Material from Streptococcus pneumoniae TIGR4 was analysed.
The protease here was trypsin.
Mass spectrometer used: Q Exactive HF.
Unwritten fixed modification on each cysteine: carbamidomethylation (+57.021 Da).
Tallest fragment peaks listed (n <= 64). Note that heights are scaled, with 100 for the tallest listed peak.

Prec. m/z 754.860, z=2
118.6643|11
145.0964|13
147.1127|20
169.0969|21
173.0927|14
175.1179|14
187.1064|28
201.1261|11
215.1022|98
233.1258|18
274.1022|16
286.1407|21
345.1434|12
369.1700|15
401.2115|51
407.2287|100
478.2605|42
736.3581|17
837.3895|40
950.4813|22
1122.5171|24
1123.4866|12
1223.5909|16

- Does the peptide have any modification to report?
  No, nothing to report.

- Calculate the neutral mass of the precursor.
  1507.705 Da = 2 × (m/z − 1.00728).

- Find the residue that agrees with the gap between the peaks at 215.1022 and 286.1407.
  The step is 71.0385; alanine (A) has residue mass 71.0371 and matches it.

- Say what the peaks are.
  y_1 +K at 147.1127 | y_3 +PY at 407.2287 | y_4 +A at 478.2605 | y_6 +EE at 736.3581 | y_7 +T at 837.3895 | y_8 +I at 950.4813 | y_10 +GD at 1122.5171 | y_11 +T at 1223.5909 | b_2 +VD at 215.1022 | b_3 +A at 286.1407 | b_4-H2O at 369.1700 | a_2 at 187.1064 | internal-AT-CO at 145.0964 | internal-AP at 169.0969 | internal-AT at 173.0927 | internal-TGD at 274.1022

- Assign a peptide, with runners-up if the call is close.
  {"VDATGDITEEAPYK": "secure"}

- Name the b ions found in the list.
  b2 and b3.

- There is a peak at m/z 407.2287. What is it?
  m/z 407.2287 is y_3: the last 3 residues (PYK), charge 1+.